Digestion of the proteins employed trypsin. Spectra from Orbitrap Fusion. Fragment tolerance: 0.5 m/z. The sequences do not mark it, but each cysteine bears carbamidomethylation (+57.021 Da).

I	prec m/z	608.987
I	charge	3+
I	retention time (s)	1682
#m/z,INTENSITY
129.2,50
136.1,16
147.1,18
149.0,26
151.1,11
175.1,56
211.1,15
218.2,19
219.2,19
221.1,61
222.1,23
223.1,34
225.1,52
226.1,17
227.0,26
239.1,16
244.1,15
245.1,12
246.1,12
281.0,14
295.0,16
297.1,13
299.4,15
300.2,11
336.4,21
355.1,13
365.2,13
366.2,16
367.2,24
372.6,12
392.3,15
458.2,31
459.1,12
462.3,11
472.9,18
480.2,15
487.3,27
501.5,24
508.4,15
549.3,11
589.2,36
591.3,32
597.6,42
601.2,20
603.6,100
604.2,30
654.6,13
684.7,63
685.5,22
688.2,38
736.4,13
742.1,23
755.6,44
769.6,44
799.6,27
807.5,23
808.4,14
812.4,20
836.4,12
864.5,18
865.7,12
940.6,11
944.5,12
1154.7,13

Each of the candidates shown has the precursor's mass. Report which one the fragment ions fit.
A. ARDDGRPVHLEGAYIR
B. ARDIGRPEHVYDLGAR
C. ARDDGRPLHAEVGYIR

It is C, ARDDGRPLHAEVGYIR.

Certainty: 99%
Fragment matches:
136.1: imm(Y)
175.1: y1
211.1: b2-NH3
336.4: b6 2+
458.2: b4
459.1: b4 isotope
472.9: y8 2+
508.4: y4
684.7: y12 2+
688.2: b13 2+
736.4: y6
742.1: y13 2+
769.6: b14 2+
799.6: y14 2+
807.5: y7
808.4: y7 isotope
944.5: y8
1154.7: y10